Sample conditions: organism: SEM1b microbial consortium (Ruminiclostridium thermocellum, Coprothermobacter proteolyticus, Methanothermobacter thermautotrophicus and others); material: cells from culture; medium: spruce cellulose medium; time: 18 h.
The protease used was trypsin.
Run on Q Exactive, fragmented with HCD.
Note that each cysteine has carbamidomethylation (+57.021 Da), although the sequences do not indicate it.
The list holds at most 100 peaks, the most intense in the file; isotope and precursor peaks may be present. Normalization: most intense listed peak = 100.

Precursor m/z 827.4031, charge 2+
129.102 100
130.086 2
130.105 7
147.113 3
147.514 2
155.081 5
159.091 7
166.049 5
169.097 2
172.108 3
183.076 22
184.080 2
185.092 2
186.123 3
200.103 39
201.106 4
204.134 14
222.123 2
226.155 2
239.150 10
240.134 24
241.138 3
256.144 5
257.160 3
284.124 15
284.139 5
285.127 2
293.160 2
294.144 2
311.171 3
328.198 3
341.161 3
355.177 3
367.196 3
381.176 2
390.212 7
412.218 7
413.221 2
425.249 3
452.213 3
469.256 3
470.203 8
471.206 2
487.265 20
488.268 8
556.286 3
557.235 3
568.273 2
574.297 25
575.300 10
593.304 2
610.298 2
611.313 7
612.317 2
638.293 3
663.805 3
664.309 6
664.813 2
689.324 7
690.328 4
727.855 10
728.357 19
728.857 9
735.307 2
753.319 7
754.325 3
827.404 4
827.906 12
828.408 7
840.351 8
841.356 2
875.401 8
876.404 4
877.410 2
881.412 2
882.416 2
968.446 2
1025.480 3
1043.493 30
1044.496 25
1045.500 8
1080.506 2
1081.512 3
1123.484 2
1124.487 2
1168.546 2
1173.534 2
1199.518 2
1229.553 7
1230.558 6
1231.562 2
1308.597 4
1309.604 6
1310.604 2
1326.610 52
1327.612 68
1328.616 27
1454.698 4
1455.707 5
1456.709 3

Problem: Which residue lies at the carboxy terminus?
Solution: K, that is, lysine.

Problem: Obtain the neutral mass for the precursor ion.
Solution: The m/z less the proton mass (1.00728), all multiplied by 2, is 1652.792 Da.

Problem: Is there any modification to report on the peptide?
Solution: No reportable modification.

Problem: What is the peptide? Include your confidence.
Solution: AQKPGEPAWDSPWGK
Match confidence: 0.99

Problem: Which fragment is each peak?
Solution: 147.11 y1+ +K, 204.13 y2+ +G, 390.21 y3+ +W, 487.27 y4+ +P, 574.30 y5+ +S, 689.32 y6+ +D, 875.40 y7+ +W, 1043.49 y9+ +PA, 1229.55 y11+ +GE, 1326.61 y12+ +P, 663.81 y12++, 1454.70 y13+ +K, 727.86 y13++, 200.10 b2+ +AQ, 328.20 b3+ +K, 425.25 b4+ +P, 611.31 b6+ +GE, 1080.51 b10+, 129.10 y1-H2O+, 130.09 y1-NH3+, 186.12 y2-H2O+, 469.26 y4-H2O+, 556.29 y5-H2O+, 1025.48 y9-H2O+, 1308.60 y12-H2O+, 183.08 b2-NH3+, 311.17 b3-NH3+, 593.30 b6-H2O+, 172.11 a2+, 827.40 prec++, 155.08 PG internal, 169.10 PA internal, 185.09 SP internal, 226.16 KP internal, 256.14 PW-CO internal, 257.16 QK internal, 284.12 PGE internal, 284.14 PW internal, 341.16 PWG internal, 355.18 PAW internal, 381.18 PGEP internal, 412.22 KPGE internal, 452.21 PGEPA internal, 470.20 PAWD internal, 557.24 PAWDS internal, 638.29 PGEPAW internal, 159.09 W immonium, 130.11 y1-H2O+ 13C, 184.08 b2-NH3+ 13C, 201.11 b2+ 13C, 285.13 PGE internal 13C, 413.22 KPGE internal 13C, 471.21 PAWD internal 13C, 488.27 y4+ 13C, 575.30 y5+ 13C, 612.32 b6+ 13C, 690.33 y6+ 13C, 876.40 y7+ 13C, 877.41 y7+ 13C2, 1044.50 y9+ 13C, 1045.50 y9+ 13C2, 1081.51 b10+ 13C, 1230.56 y11+ 13C, 1231.56 y11+ 13C2, 1309.60 y12-H2O+ 13C, 1310.60 y12-H2O+ 13C2, 1327.61 y12+ 13C, 1328.62 y12+ 13C2, 1455.71 y13+ 13C, 1456.71 y13+ 13C2

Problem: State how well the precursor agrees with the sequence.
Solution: Taking 827.4046 as the calculated m/z, the error equals -1.8 ppm.

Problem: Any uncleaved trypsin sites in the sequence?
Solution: No, none.

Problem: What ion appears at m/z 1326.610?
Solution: m/z 1326.610 = y12+; the last 12 residues (PGEPAWDSPWGK), charge 1+.

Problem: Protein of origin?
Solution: Cysteine--tRNA ligase (cysS, A3DH43, Acetivibrio thermocellus), residues 184 to 198 (not unique: other genes encoding it, 2).